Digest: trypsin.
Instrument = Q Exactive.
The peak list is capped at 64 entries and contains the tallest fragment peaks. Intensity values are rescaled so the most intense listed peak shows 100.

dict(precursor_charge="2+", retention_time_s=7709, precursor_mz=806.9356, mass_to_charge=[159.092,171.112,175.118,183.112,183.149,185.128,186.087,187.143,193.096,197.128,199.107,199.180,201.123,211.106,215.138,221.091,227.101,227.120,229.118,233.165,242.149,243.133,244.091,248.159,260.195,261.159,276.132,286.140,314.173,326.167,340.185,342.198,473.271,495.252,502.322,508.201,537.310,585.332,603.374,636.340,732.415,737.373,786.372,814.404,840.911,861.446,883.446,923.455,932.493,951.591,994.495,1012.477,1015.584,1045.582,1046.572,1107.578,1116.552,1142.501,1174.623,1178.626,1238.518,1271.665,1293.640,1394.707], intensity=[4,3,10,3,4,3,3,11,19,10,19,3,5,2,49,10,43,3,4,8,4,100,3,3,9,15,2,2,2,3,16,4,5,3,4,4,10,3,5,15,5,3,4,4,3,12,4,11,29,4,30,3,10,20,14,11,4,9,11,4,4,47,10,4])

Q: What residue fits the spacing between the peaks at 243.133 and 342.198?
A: Spacing 99.065 -> valine (V), residue mass 99.068.

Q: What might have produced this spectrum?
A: LEVPEIAEETLEIK
How sure: 0.99

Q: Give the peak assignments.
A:
260.195,y2
502.322,y4
603.374,y5
732.415,y6
861.446,y7
932.493,y8
1045.582,y9
1174.623,y10
1271.665,y11
636.340,y11++
243.133,b2
342.198,b3
215.138,a2
185.128,int IA
197.128,int VP
199.107,int PE-CO
201.123,int EV-CO
211.106,int EV-H2O
227.101,int PE
229.118,int EV
314.173,int EIA
340.185,int PEI

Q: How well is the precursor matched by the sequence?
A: Expected m/z 806.9376; deviation -2.5 ppm.